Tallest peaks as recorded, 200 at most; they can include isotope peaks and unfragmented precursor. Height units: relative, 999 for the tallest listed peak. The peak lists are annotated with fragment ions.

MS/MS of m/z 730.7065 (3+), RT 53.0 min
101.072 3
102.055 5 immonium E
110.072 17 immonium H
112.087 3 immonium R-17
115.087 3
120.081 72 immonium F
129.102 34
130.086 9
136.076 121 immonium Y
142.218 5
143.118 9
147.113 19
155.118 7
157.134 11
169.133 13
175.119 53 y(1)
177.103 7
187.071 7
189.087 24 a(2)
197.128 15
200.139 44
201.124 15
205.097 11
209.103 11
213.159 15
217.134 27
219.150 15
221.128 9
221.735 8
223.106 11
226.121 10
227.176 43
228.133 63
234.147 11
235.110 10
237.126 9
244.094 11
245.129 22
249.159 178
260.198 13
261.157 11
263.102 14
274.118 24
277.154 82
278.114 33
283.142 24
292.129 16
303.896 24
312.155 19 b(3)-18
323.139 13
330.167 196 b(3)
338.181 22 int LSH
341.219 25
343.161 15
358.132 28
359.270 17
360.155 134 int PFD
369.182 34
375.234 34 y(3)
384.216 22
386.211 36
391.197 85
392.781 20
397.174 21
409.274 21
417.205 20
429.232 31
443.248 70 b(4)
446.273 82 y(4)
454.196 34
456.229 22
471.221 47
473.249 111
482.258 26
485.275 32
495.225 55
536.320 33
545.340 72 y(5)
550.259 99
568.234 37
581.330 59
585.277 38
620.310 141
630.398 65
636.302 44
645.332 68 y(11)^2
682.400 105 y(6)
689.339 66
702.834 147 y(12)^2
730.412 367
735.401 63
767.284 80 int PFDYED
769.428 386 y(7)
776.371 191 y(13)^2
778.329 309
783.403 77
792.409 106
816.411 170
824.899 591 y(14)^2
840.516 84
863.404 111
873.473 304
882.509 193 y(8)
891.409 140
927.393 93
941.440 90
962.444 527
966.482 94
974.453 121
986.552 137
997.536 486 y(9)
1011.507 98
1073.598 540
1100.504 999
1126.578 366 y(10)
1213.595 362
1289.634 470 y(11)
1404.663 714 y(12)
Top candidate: SEILVPFDYEDLSHVASLR, probability 0.99
Modifications: none
Formula: C99H152N24O32
Monoisotopic mass: 2189.1004 Da
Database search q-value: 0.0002
Source protein: ELMO domain-containing protein (PPAR00522_LOCUS22401, A0A7S0VQS0)
Location: 102-120
Stretches of unproven order: S1-I3, S17-L18

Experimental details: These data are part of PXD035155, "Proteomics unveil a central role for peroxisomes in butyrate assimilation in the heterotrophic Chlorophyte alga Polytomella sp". Organism of origin: Polytomella sp. SAG 198.80. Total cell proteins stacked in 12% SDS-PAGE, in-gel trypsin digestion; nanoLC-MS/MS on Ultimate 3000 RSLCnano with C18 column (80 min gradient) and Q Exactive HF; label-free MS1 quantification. Sample conditions: strain: SAG 198.80; material: cells; medium: HBP medium with butyrate (1 gC/L); time: exponential growth phase. Enzyme used for proteolysis: trypsin. Spectrometer: Q Exactive HF.